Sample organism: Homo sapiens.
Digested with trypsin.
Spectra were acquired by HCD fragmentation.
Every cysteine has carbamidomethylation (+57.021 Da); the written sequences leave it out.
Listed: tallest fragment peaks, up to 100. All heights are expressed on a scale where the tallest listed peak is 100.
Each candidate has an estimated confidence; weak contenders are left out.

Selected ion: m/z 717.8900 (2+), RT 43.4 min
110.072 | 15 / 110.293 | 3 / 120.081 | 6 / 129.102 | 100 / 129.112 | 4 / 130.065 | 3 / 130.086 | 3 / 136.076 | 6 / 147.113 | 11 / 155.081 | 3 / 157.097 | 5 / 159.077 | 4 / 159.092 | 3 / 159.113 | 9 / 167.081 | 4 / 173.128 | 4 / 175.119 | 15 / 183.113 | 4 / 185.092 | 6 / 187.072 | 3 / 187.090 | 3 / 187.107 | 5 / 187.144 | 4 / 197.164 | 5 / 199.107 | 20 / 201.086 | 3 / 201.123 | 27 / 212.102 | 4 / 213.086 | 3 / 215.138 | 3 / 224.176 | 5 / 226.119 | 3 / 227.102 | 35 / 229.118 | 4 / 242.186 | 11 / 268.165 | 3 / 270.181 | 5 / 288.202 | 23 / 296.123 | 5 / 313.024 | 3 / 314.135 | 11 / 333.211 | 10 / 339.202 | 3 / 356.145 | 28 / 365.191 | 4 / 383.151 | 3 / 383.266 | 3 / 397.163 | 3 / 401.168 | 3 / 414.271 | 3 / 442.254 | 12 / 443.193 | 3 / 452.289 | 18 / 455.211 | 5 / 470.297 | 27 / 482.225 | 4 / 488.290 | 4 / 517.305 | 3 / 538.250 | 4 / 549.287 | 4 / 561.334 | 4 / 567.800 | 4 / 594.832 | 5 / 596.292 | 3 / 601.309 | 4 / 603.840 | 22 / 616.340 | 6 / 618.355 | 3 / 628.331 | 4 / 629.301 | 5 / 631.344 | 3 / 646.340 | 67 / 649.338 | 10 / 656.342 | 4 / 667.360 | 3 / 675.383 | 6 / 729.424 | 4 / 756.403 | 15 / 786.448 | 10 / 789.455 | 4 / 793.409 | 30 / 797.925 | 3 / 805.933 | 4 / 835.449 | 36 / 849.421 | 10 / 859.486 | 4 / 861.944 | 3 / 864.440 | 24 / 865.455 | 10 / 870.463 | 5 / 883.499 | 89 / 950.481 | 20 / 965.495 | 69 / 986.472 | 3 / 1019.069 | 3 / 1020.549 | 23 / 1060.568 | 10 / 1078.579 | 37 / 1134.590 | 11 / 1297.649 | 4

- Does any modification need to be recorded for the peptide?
  Nope.

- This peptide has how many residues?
  It has 13 residues.

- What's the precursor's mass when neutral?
  1433.765 Da, calculated as (m/z − 1.00728) × 2.

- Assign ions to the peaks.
  147.11 y1
333.21 y3
549.29 y5
646.34 y6
793.41 y7
864.44 y8
965.50 y9
1078.58 y10
603.84 y11(2+)
229.12 b2
470.30 b4
789.46 b7
129.10 y1-H2O
130.09 y1-NH3
628.33 y6-H2O
1060.57 y10-H2O
594.83 y11-H2O(2+)
339.20 b3-H2O
452.29 b4-H2O
201.12 a2
296.12 internal PSE-H2O
314.14 internal PSE
401.17 internal PSES
414.27 internal KLTA
120.08 imm. F

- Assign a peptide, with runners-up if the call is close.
  1. DIKLTAFPSESVK (prob. 90%)

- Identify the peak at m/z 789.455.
  The peak at m/z 789.455 comes from b7, that is, the first 7 residues (DIKLTAF), charge 1+.